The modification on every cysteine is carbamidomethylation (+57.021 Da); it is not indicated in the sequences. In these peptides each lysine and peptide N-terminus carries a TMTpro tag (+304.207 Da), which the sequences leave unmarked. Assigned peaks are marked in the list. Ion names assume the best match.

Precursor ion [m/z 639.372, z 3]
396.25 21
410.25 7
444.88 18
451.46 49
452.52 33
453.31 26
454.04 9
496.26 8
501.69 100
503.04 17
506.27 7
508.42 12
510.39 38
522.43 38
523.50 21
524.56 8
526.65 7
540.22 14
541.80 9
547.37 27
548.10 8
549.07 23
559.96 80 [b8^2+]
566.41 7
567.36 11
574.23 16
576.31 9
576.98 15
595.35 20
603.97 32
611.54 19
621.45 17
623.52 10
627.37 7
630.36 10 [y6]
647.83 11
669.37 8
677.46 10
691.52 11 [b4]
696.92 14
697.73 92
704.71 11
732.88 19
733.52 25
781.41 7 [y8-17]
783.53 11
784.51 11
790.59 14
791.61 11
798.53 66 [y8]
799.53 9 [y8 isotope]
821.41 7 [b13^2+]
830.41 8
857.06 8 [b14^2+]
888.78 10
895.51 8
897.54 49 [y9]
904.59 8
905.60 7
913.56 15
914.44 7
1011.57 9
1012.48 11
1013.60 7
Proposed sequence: ISSVQSIVPALEIANA - good, 85%
Theoretical neutral mass: 1915.0951 Da
Explained intensity: 20%

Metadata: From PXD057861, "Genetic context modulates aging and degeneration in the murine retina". Organism: Mus musculus. Recorded for this sample: material: retina; mixed conditions: nine mouse strains at 4, 12 and 18 months, both sexes, plus pooled carrier channel. Peptides were generated by digestion with trypsin. Data were collected with CID fragmentation on Orbitrap Eclipse. The fragment scans are low resolution (about ±0.5 m/z).